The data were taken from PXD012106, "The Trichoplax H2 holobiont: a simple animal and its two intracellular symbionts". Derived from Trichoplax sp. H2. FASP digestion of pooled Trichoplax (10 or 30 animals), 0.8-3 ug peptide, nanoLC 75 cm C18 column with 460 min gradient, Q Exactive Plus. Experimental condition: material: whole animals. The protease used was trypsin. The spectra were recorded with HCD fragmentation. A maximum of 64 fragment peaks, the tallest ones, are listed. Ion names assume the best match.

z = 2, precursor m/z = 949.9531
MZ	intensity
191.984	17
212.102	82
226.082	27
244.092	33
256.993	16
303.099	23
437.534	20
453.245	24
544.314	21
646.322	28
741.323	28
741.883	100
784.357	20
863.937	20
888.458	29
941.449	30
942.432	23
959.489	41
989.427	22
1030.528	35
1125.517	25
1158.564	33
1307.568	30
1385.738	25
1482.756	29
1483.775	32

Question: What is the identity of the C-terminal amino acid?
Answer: Lysine (K).

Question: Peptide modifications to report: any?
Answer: Yes. Present: acetylation on the N-terminus.

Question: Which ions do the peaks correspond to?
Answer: 646.322 -> y5, 888.458 -> y7 +LE, 959.489 -> y8 +A, 1030.528 -> y9 +A, 1158.564 -> y10 +Q, 1385.738 -> y12 +NI, 1482.756 -> y13 +P, 741.883 -> y13(2+), 303.099 -> b2 +(ac)-ME, 741.323 -> b6, 941.449 -> precursor-17(2+), 212.102 -> int NP, 226.082 -> int EN-18, 244.092 -> int EN, 453.245 -> int PNIQ

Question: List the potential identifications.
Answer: (ac)-MENPNIQAALENNRDK (prob. 99%)